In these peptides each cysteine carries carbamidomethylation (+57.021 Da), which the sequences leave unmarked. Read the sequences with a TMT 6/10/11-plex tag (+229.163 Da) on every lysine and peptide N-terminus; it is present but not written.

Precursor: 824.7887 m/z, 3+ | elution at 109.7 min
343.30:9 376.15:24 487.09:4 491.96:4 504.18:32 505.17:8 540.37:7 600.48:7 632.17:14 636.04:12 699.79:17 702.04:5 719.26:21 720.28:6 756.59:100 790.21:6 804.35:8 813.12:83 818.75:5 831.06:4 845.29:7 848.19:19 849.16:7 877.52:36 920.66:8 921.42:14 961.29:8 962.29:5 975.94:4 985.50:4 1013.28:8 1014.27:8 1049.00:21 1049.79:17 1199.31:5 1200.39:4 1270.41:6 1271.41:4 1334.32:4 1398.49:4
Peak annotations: 376.15 is y1 | 504.18 is y2 | 632.17 is y3 | 719.26 is y4 | 848.19 is y5 | 961.29 is y6 | 845.29 is y12 2+ | 343.30 is b1 | 1013.28 is b7 | 1199.31 is b8 | 600.48 is b8 2+ | 1270.41 is b9 | 636.04 is b9 2+ | 1398.49 is b10 | 699.79 is b10 2+ | 756.59 is b11 2+ | 813.12 is b12 2+ | 877.52 is b13 2+ | 921.42 is b14 2+ | 1049.00 is b16 2+ | 487.09 is y2-NH3 | 975.94 is b15-H2O 2+ | 540.37 is a3 | 804.35 is b12-H2O 2+ or b12-NH3 2+ | 818.75 is precursor-H2O 3+ | 505.17 is y2 M+1 | 720.28 is y4 M+1 | 849.16 is y5 M+1 | 962.29 is y6 M+1 | 1200.39 is b8 M+1 | 1271.41 is b9 M+1
Best candidate: LPQSQTEWAQLLESQQK
Confidence: 0.99
Formula: C104[13C]8H180N26[15N]2O34
Calculated mass: 2471.3426 Da
Bond coverage: 12 of 16
Source protein: Protein Aster-B (Gramd1b, Q80TI0)
Position in protein: 671-687
Taxon: Mus musculus

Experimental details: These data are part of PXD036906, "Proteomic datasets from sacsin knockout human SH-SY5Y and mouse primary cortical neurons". Taxon: Mus musculus. Protease used: trypsin. The method of fragmentation was CID. The fragment scans are low resolution (about ±0.5 m/z).